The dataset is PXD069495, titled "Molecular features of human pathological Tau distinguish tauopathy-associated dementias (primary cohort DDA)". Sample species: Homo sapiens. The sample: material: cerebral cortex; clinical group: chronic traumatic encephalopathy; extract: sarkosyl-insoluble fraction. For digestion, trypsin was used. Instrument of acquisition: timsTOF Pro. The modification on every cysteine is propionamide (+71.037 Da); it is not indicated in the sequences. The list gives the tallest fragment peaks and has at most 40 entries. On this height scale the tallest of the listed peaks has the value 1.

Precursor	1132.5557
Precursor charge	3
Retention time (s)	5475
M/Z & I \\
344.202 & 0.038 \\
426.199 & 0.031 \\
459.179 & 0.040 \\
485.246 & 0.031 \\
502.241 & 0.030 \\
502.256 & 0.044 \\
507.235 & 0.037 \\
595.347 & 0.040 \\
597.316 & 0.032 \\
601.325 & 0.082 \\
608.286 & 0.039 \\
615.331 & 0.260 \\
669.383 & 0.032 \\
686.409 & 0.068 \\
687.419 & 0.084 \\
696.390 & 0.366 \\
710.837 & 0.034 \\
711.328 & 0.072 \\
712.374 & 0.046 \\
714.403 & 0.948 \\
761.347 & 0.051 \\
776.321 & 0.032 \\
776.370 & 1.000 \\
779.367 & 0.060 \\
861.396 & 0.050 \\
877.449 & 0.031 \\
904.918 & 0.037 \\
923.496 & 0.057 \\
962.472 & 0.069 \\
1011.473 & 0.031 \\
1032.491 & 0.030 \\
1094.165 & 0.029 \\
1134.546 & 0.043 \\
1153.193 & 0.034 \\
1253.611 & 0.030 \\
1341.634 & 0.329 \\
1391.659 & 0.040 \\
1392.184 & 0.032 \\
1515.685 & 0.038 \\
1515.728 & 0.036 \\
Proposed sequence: ATLTDLVPGTEYGVGISAVMN[Deamidated]SQQSVPATM[Oxidation]NAR
Est. probability: 50%
Competing matches: ATLTDLVPGTEYGVGISAVMNSQQ[Deamidated]SVPATM[Oxidation]NAR (20%); ATLTDLVPGTEYGVGISAVMNSQ[Deamidated]QSVPATM[Oxidation]NAR (15%)
The doubt is over which residue is modified.
Protein match: Tenascin-R (TNR, Q92752); Taxon: Homo sapiens
Ions assigned (best match):
502.256  b5
507.235  y4
597.316  b6-H2O
608.286  y5
615.331  b6
686.409  a7
696.390  b7-H2O
710.837  y13²⁺
712.374  y7-CH4SO
714.403  b7
776.370  y7
861.396  y16²⁺
904.918  y17²⁺
962.472  y9
1341.634  y26²⁺